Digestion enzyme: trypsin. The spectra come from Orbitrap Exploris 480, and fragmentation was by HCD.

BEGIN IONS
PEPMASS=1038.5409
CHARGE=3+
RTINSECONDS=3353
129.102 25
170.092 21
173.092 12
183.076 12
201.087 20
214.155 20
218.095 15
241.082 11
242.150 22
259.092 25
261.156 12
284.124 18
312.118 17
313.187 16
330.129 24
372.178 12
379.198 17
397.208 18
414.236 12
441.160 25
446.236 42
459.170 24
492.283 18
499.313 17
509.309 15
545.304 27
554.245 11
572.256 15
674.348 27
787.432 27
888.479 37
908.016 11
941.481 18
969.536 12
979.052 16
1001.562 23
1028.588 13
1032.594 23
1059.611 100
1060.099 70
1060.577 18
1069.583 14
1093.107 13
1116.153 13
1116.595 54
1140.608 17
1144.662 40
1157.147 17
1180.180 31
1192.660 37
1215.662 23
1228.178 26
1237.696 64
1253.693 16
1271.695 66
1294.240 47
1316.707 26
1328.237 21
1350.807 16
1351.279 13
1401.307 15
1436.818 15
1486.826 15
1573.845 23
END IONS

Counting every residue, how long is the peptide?
The peptide has 31 residues.

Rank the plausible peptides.
EAEELSAAQEVAAKISGLTVDLTLEVGQGGK
Certainty: 90%

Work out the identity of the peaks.
261.156 -> y3, 446.236 -> y5, 545.304 -> y6, 674.348 -> y7, 787.432 -> y8, 888.479 -> y9, 1001.562 -> y10, 1116.595 -> y11, 1215.662 -> y12, 1316.707 -> y13, 1486.826 -> y15, 1573.845 -> y16, 908.016 -> y18++, 979.052 -> y20++, 1028.588 -> y21++, 1093.107 -> y22++, 1157.147 -> y23++, 1192.660 -> y24++, 1228.178 -> y25++, 1271.695 -> y26++, 1328.237 -> y27++, 201.087 -> b2, 330.129 -> b3, 459.170 -> b4, 572.256 -> b5, 129.102 -> y1-H2O, 492.283 -> y10-H2O++, 183.076 -> b2-H2O, 312.118 -> b3-H2O, 441.160 -> b4-H2O, 554.245 -> b5-H2O, 941.481 -> b19-NH3++, 173.092 -> a2, 241.082 -> EE-H2O internal, 259.092 -> EE internal, 372.178 -> EEL internal
Likely co-fragmented peptide: QLATLIDAGLPLLQSLNVLAKQEANPNLR [z=3] - 242.150 -> b2, 313.187 -> b3, 414.236 -> b4, 1069.583 -> y9, 1140.608 -> y10, 1253.693 -> y11